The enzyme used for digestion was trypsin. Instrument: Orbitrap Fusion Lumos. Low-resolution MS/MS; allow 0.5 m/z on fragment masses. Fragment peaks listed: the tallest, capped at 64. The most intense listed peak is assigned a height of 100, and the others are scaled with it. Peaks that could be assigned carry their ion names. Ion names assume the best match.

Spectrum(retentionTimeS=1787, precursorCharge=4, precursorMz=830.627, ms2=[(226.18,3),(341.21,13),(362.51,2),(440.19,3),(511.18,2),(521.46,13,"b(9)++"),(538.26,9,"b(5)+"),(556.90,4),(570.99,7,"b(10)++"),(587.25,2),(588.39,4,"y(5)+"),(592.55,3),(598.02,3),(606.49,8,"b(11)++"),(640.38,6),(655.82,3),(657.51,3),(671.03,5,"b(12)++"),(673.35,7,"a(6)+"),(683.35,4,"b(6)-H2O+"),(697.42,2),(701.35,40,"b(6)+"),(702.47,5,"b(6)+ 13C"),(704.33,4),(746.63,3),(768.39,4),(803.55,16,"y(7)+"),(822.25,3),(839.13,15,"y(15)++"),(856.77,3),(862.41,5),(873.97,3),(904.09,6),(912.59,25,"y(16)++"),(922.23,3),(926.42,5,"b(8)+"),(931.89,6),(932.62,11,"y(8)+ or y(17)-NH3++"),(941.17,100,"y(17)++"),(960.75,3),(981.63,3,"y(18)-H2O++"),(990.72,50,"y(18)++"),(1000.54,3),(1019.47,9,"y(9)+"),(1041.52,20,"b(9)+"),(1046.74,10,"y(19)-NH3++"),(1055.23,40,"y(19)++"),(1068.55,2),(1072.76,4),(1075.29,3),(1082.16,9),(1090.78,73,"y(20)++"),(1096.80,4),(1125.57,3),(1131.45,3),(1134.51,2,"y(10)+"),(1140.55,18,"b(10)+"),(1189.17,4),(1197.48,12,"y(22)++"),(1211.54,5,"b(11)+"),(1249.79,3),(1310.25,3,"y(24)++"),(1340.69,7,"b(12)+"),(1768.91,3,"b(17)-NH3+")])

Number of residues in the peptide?
The peptide has 30 residues.

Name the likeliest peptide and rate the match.
NTHNAYPQDVAEVGFAAERDDSENTNVAER (prob. 0.99)

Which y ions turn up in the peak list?
y5, y7, y9, y10, y15, y16, y17, y18, y19, y20, y22 and y24.

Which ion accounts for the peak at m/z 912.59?
The ion observed at m/z 912.59 is y(16)++. It represents the last 16 residues (FAAERDDSENTNVAER), charge 2+.

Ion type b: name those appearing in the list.
b5, b6, b8, b9, b10, b11 and b12.

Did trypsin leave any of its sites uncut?
The enzyme failed to cut after R19, giving a count of 1.